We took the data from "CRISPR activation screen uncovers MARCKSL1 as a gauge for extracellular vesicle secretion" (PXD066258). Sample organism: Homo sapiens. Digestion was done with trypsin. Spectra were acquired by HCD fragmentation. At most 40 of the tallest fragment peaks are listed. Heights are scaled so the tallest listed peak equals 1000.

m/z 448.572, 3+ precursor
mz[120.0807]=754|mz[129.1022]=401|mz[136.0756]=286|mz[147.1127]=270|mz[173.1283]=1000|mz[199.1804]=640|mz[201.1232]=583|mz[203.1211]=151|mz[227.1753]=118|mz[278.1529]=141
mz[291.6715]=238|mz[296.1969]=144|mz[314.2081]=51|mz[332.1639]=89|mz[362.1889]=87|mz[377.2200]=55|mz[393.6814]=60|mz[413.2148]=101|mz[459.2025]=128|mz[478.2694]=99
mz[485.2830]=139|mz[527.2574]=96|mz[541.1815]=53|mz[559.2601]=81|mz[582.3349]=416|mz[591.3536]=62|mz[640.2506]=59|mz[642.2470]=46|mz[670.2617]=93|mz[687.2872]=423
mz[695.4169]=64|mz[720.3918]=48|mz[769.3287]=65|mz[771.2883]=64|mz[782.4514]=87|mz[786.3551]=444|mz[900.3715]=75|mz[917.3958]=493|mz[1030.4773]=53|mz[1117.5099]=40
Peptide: FKNYAELTVMK [secure, 99%]
Modified residues: none
Molecular formula: C62H98N14O17S
Monoisotopic mass: 1342.6955 Da
Explained intensity: 29%
Backbone bonds with an ion: 6 of 10
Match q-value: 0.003
Observed mass: 1342.694 Da
Ions assigned: imm F (120.0807) | y1-H2O (129.1022) | imm Y (136.0756) | y1 (147.1127) | y2 (278.1529) | LTV-H2O internal (296.1969) | LTV internal (314.2081) | TVM internal (332.1639) | y3 (377.2200) | y4 (478.2694) | y5 (591.3536) | y6 (720.3918)